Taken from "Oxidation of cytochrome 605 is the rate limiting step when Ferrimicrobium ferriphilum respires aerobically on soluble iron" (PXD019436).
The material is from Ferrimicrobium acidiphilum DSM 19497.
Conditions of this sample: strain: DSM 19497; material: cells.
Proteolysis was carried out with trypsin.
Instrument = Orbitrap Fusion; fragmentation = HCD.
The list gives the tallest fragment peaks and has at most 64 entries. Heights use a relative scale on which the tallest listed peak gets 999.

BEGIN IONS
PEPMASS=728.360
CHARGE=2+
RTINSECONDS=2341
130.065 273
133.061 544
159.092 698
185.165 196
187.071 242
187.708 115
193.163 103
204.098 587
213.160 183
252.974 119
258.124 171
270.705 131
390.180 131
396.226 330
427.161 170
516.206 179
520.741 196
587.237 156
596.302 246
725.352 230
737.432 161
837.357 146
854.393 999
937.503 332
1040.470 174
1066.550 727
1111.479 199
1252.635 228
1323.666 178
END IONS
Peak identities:
- 133.061: y1
- 204.098: y2
- 390.180: y3
- 213.160: b2
- 737.432: b7
- 937.503: b9
- 1066.550: b10
- 1252.635: b11
- 1323.666: b12
- 187.071: y2-17
- 185.165: a2
- 258.124: internal WA
- 396.226: internal PVAQ
- 159.092: imm(W)
Top candidate: VLPVAQEAEEWAN [confident]
Modified residues: none | Theoretical neutral mass: 1454.7042 Da | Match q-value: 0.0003 | Protein: Threonine--tRNA ligase (thrZ, A0A0D8FXE8) | Observed mass: 1454.705 Da | Residues whose order the peaks leave open: V1-L2, P3-E7, A8-E9